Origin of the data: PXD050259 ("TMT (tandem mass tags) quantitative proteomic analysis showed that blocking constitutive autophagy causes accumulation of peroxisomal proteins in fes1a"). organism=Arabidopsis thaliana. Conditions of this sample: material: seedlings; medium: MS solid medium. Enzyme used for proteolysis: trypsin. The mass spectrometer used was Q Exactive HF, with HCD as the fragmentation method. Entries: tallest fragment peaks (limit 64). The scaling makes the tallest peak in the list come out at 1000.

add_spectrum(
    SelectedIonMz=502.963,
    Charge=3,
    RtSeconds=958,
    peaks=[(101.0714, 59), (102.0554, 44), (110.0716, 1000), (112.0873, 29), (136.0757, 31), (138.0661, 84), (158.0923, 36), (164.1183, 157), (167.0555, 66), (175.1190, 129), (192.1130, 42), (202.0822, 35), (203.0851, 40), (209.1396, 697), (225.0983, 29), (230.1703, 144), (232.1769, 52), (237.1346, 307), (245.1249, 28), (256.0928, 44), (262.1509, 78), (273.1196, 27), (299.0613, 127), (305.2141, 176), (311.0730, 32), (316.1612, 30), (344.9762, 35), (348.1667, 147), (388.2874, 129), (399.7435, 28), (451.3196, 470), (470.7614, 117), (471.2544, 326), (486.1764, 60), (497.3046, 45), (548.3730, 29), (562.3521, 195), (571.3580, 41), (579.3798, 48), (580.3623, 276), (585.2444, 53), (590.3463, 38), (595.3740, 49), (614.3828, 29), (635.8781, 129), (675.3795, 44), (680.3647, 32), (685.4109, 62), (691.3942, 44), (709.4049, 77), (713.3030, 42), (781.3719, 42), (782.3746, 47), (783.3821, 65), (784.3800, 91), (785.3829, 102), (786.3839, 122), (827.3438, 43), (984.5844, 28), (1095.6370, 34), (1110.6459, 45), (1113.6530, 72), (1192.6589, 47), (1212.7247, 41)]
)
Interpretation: HVEK[+304.2071]EEK[+304.2071]
Assignment confidence: 0.99
Competing matches: none found
Chemical formula: C54[13C]14H113N13[15N]4O20; Intensity explained: 54%; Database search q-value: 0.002; Precursor neutral mass: 1505.867 Da; Order not fixed by the main ion series: none
What each peak is:
m/z 110.0716: Imm-H
m/z 209.1396: a2
m/z 451.3196: y1
m/z 237.1346: b2
m/z 580.3623: y2
m/z 562.3521: y2-H2O
m/z 305.2141: tag ion
m/z 348.1667: b3-H2O
m/z 635.8781: y5++
m/z 709.4049: y3
m/z 685.4109: y6++
m/z 691.3942: y3-H2O
m/z 102.0554: Imm-E
m/z 571.3580: y4++
m/z 399.7435: b4++